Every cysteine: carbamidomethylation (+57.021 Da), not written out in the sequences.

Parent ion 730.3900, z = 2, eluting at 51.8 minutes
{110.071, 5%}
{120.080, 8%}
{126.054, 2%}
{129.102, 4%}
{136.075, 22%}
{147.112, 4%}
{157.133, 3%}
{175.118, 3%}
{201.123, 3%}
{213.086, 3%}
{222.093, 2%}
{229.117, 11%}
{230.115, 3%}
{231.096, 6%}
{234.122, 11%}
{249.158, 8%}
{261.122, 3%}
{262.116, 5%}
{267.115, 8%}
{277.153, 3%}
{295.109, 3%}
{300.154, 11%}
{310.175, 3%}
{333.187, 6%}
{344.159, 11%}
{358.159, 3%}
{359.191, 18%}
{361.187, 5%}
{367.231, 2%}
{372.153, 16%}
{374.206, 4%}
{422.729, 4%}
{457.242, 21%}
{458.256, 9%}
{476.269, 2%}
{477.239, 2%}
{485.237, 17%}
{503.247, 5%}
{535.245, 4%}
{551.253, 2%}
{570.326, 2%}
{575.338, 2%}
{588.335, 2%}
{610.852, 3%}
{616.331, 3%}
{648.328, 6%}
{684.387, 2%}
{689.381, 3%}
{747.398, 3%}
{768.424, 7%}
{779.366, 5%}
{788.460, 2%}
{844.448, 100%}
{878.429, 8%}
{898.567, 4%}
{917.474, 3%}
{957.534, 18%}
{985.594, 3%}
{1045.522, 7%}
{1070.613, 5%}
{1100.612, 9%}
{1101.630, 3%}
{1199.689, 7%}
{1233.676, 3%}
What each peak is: 175.118 is y1 +R, 333.187 is y3 +AS, 535.245 is y5 +SD, 648.328 is y6 +L, 747.398 is y7 +V, 374.206 is y7^2, 844.448 is y8 +P, 422.729 is y8^2, 957.534 is y9 +L, 1070.613 is y10 +L, 1233.676 is y11 +Y, 503.247 is b4, 616.331 is b5 +L, 372.153 is b3-H2O, 485.237 is b4-H2O, 588.335 is a5, 201.123 is int. LS, 249.158 is int. YL-CO, 261.122 is int. PY, 277.153 is int. YL, 136.075 is imm Y
Match: EPYLLPVLSDASR (99%)
PTMs: none; Elemental formula: C66H106N16O21; Theoretical neutral mass: 1458.7718 Da; Explained intensity: 50%; Order not shown by the fragments: E1-P2, S9-D10, A11-S12

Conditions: The origin of the sample is Homo sapiens. Tandem mass spectra were obtained by HCD.